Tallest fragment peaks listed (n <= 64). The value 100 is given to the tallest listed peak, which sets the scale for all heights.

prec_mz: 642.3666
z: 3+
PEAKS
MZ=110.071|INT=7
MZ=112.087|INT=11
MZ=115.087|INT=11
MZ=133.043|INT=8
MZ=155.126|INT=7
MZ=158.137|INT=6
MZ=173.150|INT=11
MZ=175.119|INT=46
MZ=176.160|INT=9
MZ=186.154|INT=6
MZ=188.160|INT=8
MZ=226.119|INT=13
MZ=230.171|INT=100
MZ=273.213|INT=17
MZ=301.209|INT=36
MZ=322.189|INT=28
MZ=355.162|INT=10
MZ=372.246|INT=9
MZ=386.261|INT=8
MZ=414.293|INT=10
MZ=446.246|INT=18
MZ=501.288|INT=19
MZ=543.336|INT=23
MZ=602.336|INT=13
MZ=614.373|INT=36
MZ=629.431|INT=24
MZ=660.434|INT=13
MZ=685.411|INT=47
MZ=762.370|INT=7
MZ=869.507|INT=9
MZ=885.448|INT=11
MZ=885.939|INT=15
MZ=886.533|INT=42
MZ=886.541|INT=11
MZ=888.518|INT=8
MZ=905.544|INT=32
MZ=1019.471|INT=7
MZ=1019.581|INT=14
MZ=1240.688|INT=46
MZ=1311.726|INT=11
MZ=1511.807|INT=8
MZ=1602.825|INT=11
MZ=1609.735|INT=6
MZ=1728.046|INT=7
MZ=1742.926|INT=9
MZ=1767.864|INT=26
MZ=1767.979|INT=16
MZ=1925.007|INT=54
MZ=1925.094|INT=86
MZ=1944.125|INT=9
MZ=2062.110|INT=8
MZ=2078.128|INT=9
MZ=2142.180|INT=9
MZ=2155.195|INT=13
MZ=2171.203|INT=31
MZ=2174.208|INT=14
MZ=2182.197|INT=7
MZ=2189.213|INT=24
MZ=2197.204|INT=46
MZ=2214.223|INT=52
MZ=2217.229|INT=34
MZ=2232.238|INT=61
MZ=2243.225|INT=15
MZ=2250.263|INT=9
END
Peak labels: whole tag (230.17), precursor (1925.09), b5 (685.41), y1 (175.12), y8 (1240.69), y5 (886.53), b4 (614.37), b1 (301.21), b3 (543.34), a1 (273.21), y3 (660.43), imm(R-NH3) (112.09), y9 (1311.73), internal PQE (355.16), b2 (414.29), y5-NH3 (869.51), y11 (1511.81)
Possible sequences:
- (tmt)-AIEAAPQEPEQK(tmt)R | 99%
Chemical formula: C78[13C]8H143N21[15N]2O26
Monoisotopic mass: 1924.0784 Da
Species: Homo sapiens
Observed mass: 1924.078 Da

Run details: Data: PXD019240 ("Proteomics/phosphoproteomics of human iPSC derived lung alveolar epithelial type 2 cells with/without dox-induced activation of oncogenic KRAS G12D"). Sample from Homo sapiens. Sample conditions: strain: iPSC line with NKX2-1 GFP and SFTPC tdTomato reporters; material: iPSC-derived alveolar epithelial type 2 cells; genotype: doxycycline-inducible KRAS G12D in AAVS1; extract: whole proteome; tmt mix: doxycycline vs vehicle. Proteins were cut into peptides with trypsin. Measured on Q Exactive HF-X. Note that fragments of known charge are reported as if singly charged.